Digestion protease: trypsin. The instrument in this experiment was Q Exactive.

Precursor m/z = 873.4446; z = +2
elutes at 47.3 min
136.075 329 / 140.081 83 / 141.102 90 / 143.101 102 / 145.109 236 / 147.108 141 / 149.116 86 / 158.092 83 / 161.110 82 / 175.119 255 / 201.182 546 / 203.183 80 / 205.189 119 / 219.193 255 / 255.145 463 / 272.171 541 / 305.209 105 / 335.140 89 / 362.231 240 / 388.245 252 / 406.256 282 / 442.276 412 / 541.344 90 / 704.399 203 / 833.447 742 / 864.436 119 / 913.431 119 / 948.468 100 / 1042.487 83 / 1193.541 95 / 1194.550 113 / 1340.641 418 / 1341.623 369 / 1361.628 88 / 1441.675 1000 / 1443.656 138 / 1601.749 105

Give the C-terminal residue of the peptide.
Arginine, symbol R.

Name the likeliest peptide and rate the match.
(itraq8)-TFNMDEYVGLPR
How sure: 99%
Other candidates: none close

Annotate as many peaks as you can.
136.08 -> imm Y | 158.09 -> y(1)-NH3+ | 175.12 -> y(1)+ | 255.15 -> y(2)-NH3+ | 272.17 -> y(2)+ | 305.21 -> cleaved tag | 406.26 -> b(1)+ | 442.28 -> y(4)+ | 541.34 -> y(5)+ | 704.40 -> y(6)+ | 833.45 -> y(7)+ | 864.44 -> precursor-H2O++ | 913.43 -> b(5)+ | 948.47 -> y(8)+ | 1042.49 -> b(6)+ | 1193.54 -> y(10)+ | 1194.55 -> y(10)+ M+1 | 1340.64 -> y(11)+ | 1361.63 -> b(9)+

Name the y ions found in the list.
y1, y2, y4, y5, y6, y7, y8, y10 and y11.

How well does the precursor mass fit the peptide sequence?
The theoretical m/z is 873.4453, which gives an error of -0.8 ppm.

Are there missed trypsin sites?
There are none.